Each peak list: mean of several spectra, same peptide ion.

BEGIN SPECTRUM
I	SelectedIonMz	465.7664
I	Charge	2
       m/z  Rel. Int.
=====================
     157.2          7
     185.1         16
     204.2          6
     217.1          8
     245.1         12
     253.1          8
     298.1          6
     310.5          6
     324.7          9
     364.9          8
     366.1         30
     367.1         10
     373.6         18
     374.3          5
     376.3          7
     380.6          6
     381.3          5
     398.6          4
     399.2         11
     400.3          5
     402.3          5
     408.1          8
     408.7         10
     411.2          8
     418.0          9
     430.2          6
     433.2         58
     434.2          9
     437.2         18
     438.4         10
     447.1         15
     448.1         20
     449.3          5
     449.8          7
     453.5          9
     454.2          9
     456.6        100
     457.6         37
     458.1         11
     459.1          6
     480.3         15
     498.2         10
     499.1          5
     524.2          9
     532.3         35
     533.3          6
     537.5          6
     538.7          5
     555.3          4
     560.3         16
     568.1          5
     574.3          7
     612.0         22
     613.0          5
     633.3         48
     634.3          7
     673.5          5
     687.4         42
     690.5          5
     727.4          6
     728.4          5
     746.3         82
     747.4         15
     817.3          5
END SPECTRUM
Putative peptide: LALTVGGDGK - 0.99
Calculated monoisotopic mass: 929.5182 Da
Explained intensity: 53%
Taxon: Schizosaccharomyces pombe
Order not fixed by the main ion series: G7-D8, G9-K10
Interpreted peaks: 204.2 -> y2; 376.3 -> y4; 433.2 -> y5; 217.1 -> y5(2+); 532.3 -> y6; 633.3 -> y7; 746.3 -> y8; 373.6 -> y8(2+); 817.3 -> y9; 185.1 -> b2; 298.1 -> b3; 399.2 -> b4; 498.2 -> b5; 555.3 -> b6; 727.4 -> b8; 381.3 -> b4-H2O; 480.3 -> b5-H2O; 157.2 -> a2; 456.6 -> p-H2O(2+); 434.2 -> y5 M+1; 499.1 -> b5 M+1; 533.3 -> y6 M+1; 634.3 -> y7 M+1; 747.4 -> y8 M+1

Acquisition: The analysed material came from Schizosaccharomyces pombe. Dissociation method: CID. Fragments were measured at unit resolution, so match them within 0.5 m/z.